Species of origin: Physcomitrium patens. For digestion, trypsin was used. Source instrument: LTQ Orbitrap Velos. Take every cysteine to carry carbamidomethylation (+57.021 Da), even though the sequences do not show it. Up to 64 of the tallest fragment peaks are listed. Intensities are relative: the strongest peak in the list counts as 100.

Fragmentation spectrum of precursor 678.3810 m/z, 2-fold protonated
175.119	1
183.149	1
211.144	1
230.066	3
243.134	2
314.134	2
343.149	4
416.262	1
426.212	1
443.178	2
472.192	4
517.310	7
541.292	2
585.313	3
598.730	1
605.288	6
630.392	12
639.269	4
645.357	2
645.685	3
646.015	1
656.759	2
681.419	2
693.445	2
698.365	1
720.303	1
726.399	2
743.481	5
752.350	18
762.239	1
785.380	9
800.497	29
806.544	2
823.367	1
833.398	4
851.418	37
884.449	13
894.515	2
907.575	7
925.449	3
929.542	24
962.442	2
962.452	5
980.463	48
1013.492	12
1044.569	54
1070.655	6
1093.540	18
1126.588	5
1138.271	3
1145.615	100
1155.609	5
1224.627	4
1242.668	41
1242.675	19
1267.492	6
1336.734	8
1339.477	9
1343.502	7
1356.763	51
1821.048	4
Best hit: LPTDEGLLTQIR [0.99]
Formula: C59H102N16O20
Error: +1.3 ppm
Bonds covered: 10 of 11
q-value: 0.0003
Protein match: Eukaryotic translation initiation factor 5A (LOC112290626, A9T3D3)
Location: 117-128
Species: Physcomitrium patens
Neutral mass: 1354.747 Da
Peaks accounted for: 175.12 y1, 183.15 a2, 211.14 b2, 314.13 int. PTD, 416.26 y3, 443.18 int. PTDE, 517.31 y4, 630.39 y5, 743.48 y6, 800.50 y7, 929.54 y8, 1044.57 y9, 1145.62 y10, 1242.67 y11